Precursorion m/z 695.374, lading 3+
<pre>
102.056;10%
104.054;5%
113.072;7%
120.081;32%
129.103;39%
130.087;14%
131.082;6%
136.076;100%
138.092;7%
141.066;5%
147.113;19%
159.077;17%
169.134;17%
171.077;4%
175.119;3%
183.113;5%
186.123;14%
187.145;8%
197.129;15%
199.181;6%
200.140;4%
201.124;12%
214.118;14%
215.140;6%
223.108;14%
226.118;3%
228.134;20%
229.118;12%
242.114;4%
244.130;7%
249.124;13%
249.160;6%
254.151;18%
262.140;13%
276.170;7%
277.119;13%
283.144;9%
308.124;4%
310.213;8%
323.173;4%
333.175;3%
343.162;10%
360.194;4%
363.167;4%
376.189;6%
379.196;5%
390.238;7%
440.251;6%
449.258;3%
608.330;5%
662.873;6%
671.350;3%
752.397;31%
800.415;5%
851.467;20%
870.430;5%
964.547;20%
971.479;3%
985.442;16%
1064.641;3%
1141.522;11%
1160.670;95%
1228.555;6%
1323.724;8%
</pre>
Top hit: GTLNVEFYPVLVGSAFKN[Deamidated]K, 0.99
Chemical formula: C98H150N22O28
Calculated mass: 2083.0990 Da
Cleavages seen: 11 of 18
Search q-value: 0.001
From protein: Elongation factor G (fusA, P80868)
Location: 247-265
Species: Bacillus subtilis
Neutral mass: 2083.100 Da
Order not shown by the fragments: G1-T2, L3-V5, E6-F7, P9-V10, G13-S14, A15-F16
Fragment ions:
<pre>
102.056;10% (Imm-E)
104.054;5% (?)
113.072;7% (?)
120.081;32% (Imm-F)
129.103;39% (y1-H2O)
130.087;14% (y1-NH3)
131.082;6% (a2)
136.076;100% (Imm-Y)
138.092;7% (?)
141.066;5% (b2-H2O)
147.113;19% (y1)
159.077;17% (b2)
169.134;17% (PV-CO internal)
171.077;4% (?)
175.119;3% (?)
183.113;5% (?)
186.123;14% (NV-CO internal)
187.145;8% (TL-CO internal)
197.129;15% (PV internal)
199.181;6% (?)
200.140;4% (LN-CO internal)
201.124;12% (VE-CO internal)
214.118;14% (NV internal)
215.140;6% (TL internal)
223.108;14% (?)
226.118;3% (?)
228.134;20% (LN internal)
229.118;12% (VE internal)
242.114;4% (?)
244.130;7% (y2-H2O)
249.124;13% (EF-CO internal)
249.160;6% (?)
254.151;18% (b3-H2O)
262.140;13% (y2)
276.170;7% (FK internal)
277.119;13% (EF internal)
283.144;9% (?)
308.124;4% (?)
310.213;8% (PVL internal)
323.173;4% (?)
333.175;3% (?)
343.162;10% (NVE internal)
360.194;4% (YPV internal)
363.167;4% (GSAF internal)
376.189;6% (VEF internal)
379.196;5% (?)
390.238;7% (y3)
440.251;6% (?)
449.258;3% (?)
608.330;5% (y5)
662.873;6% (?)
671.350;3% (?)
752.397;31% (y7)
800.415;5% (y14++)
851.467;20% (y8)
870.430;5% (?)
964.547;20% (y9)
971.479;3% (?)
985.442;16% (?)
1064.641;3% (?)
1141.522;11% (?)
1160.670;95% (y11)
1228.555;6% (?)
1323.724;8% (y12)
</pre>

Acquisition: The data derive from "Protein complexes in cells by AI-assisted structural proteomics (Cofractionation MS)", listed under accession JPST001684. The sample originates from Bacillus subtilis subsp. subtilis str. 168. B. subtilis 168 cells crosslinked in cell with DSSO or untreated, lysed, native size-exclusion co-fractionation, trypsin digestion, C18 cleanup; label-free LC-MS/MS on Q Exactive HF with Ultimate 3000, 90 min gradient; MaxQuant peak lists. Digestion was done with trypsin.